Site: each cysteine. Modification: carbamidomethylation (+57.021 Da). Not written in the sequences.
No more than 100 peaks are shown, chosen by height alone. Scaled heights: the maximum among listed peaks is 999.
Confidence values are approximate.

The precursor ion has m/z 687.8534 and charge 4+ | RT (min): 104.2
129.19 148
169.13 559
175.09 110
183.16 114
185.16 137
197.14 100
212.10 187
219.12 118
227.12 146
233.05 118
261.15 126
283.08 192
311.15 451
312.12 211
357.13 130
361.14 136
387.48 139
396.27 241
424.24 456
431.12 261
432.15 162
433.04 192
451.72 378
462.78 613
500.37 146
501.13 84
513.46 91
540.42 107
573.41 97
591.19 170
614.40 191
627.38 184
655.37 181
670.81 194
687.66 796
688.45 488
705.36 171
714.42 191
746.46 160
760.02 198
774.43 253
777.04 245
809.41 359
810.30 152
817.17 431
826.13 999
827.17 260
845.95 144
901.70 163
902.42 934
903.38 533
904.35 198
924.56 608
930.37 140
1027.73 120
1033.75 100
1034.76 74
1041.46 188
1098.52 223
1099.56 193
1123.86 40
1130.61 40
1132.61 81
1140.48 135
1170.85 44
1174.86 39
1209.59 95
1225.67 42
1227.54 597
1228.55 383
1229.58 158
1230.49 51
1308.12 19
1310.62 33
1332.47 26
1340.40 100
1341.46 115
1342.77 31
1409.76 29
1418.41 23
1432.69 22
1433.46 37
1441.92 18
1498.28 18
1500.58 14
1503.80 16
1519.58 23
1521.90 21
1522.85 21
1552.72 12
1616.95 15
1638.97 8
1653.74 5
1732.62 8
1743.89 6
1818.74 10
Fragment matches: y2 +SI (219.12); y9 (930.37); y11 +EA (1130.61); y12 +P (1227.54); y12(2+) (614.40); y13(2+) +L (670.81); y17(2+) (826.13); y23(2+) (1170.85); b7 (774.43); b8 +Q (902.42); b8(2+) (451.72); b9(2+) +P (500.37); b10 +V (1098.52); b13(2+) +PGG (655.37); b14(2+) +V (705.36); b15 +L (1521.90); y12-H2O (1209.59); b15-H2O (1503.80); y8 or y17-H2O(2+) (817.17); b8 13C (903.38); b10 13C (1099.56); y12 13C (1228.55); b15 13C (1522.85)
Top hit: TPIPMSFQPVPGGVLPEALDTSHGTSI (confidence 0.99)
Modifications: none; Chemical formula: C123H194N30O39S; Intensity explained: 36%; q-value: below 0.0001

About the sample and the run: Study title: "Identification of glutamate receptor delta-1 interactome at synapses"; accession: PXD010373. The sample was sourced from Mus musculus. Sample conditions: strain: Swiss; material: brain synaptic membrane fraction; time: postnatal day 15; extract: immunoprecipitation, on-bead tryptic digest. Digestion of the proteins employed trypsin. Instrument and fragmentation method: Orbitrap Fusion Lumos, HCD. MS2 resolution: low (0.5 m/z tolerance).